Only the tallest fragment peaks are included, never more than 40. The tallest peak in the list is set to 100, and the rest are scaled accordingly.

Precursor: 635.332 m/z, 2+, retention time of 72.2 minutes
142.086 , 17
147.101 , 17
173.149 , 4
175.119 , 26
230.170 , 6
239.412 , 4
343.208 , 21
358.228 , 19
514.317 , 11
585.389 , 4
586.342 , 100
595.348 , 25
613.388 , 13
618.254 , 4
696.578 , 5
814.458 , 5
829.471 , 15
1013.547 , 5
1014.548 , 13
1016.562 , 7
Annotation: y1 (175.119), cleaved tag (230.170), y3 (343.208), b1 (358.228), b3 (514.317), a4 (585.389), precursor-H3PO4++ (586.342), b4 (613.388), y8-H3PO4 (814.458), b6-H3PO4 (829.471)
Putative peptide: [+229.1629]-QVGVFS[+79.9663]PAR
Match confidence: secure
Mods: a TMT 6/10/11-plex tag on the N-terminus and phosphorylation on S6
Chemical formula: C51[13C]4H90N14[15N]O17P
Theoretical neutral mass: 1268.6481 Da
Backbone bonds with an ion: 5 of 8
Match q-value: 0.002

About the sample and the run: The sample comes from Mus musculus. Sample details: method: TMT labelled, phosphopeptide enrichment, LC-MS/MS. Cleaved with trypsin. Spectra were acquired by HCD fragmentation.